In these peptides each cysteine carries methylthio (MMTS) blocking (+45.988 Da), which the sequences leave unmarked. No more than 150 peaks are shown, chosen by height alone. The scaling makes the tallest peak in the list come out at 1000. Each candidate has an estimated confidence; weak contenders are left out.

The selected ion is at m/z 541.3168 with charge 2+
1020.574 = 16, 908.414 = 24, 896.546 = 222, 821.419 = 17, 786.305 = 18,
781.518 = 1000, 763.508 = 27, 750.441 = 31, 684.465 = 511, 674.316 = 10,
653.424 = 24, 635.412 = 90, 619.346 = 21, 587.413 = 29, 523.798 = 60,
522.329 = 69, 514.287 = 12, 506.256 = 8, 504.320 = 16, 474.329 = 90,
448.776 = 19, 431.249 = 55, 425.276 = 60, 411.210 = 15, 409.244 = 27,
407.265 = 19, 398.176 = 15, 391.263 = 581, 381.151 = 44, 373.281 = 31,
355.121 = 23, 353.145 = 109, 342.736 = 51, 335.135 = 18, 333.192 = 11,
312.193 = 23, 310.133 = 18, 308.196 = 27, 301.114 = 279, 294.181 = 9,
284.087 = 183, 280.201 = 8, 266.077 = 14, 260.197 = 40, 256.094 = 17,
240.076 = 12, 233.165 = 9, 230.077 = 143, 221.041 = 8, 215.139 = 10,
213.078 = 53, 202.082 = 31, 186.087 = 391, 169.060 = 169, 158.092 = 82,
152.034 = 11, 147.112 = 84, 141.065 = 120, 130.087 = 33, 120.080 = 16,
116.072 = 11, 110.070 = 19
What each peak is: 130.087 -> y1-17, 147.112 -> y1, 158.092 -> a2, 169.060 -> b2-17, 186.087 -> b2, 202.082 -> internal ND-28, 215.139 -> internal IT, 230.077 -> internal ND, 260.197 -> y2, 284.087 -> b3-17, 294.181 -> internal PIT-18, 301.114 -> b3, 308.196 -> internal PPI, 312.193 -> internal PIT, 342.736 -> y6(2+), 373.281 -> y3, 391.263 -> y7(2+), 409.244 -> internal PPIT, 425.276 -> internal PITL, 448.776 -> y8(2+), 474.329 -> y4, 522.329 -> internal PPITL, 587.413 -> y5, 635.412 -> internal PPITLI, 684.465 -> y6, 763.508 -> y7-18, 781.518 -> y7, 896.546 -> y8
Potential peptides:
- ANDPPITLIK, 0.99
PTMs: none
Molecular formula: C49H84N12O15
Mass error: +1.1 ppm
Share of listed intensity explained: 83%
Backbone bonds with an ion: 8 of 9
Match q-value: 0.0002
Protein: protein disulfide-isomerase (HPBE_LOCUS18372, A0A183G8Y5)
Location: 23-32
Taxon: Heligmosomoides polygyrus
Neutral mass: 1080.619 Da
Order not shown by the fragments: A1-N2

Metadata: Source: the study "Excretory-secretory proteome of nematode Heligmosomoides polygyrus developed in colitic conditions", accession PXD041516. The biological source of the sample is Heligmosomoides polygyrus bakeri. Sample conditions: material: excretory-secretory products; time: L4 stage (6 days post infection). Protease for the digest: trypsin. Instrument: LTQ Orbitrap Elite.